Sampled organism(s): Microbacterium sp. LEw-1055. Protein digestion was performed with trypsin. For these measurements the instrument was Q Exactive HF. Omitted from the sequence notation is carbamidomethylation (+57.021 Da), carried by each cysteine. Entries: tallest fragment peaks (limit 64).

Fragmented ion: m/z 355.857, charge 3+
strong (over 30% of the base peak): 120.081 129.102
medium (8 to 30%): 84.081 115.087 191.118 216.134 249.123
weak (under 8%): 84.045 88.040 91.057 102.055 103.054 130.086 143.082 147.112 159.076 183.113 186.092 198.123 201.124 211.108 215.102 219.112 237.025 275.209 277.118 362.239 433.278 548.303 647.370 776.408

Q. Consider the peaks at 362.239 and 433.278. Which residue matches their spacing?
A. Between the peaks lies a gap of 71.039, matching alanine (A), for which the residue mass is 71.037.

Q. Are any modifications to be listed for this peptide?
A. Modifications to report: none.

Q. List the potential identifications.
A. AAFEVDASKK
Posterior probability: 99%

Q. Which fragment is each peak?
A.
84.045,imm(E-H2O)
84.081,imm(K-NH3)
88.040,imm(D)
102.055,imm(E)
115.087,a2
120.081,imm(F)
129.102,y1-H2O
130.086,y1-NH3
143.082,b2
147.112,y1
159.076,int. AS
191.118,int. AF-CO
198.123,int. SK-H2O
215.102,int. VD
216.134,int. SK
219.112,int. AF
249.123,int. FE-CO
275.209,y2
277.118,int. FE
362.239,y3
433.278,y4
548.303,y5
647.370,y6
776.408,y7

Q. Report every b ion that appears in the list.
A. b2.

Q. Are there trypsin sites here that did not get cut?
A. 1 found, after K9.